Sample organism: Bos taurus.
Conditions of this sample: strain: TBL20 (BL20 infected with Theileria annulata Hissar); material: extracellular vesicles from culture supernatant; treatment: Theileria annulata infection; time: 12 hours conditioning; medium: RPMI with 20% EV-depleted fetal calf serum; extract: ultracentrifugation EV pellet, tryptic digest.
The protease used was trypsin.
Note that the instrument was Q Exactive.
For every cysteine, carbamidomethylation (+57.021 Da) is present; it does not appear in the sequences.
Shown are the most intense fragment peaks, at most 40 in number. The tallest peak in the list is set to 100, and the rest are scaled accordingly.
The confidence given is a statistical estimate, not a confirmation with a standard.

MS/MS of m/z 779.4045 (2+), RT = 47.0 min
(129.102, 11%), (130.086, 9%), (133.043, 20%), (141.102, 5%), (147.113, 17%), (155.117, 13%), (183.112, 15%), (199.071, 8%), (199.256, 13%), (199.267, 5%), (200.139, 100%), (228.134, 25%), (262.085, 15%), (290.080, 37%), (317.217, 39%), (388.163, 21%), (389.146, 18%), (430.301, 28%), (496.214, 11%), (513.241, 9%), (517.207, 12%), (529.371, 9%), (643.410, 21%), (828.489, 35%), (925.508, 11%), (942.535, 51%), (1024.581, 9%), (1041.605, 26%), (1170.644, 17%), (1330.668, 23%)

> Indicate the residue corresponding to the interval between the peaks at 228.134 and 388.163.
That is a gap of 160.029, so it matches cysteine (C) with carbamidomethylation (residue mass 160.031).

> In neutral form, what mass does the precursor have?
Computed: 1556.794 Da. Method: (m/z − 1.00728) × 2.

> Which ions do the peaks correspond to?
147.113 (y1), 317.217 (y3), 430.301 (y4), 529.371 (y5), 643.410 (y6), 828.489 (y8), 942.535 (y9), 1041.605 (y10), 1170.644 (y11), 1330.668 (y12), 228.134 (b2), 388.163 (b3), 517.207 (b4), 129.102 (y1-H2O), 130.086 (y1-NH3), 925.508 (y9-NH3), 1024.581 (y10-NH3), 200.139 (a2), 262.085 (int CE-CO), 290.080 (int CE), 389.146 (int CEV), 133.043 (immonium C(cam))

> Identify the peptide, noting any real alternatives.
NICEVNGQNVIGLK
Confidence in the match: 0.99
Close rivals: none in contention

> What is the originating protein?
Syndecan binding protein (SDCBP, A0AAA9SP21), residues 299 to 312.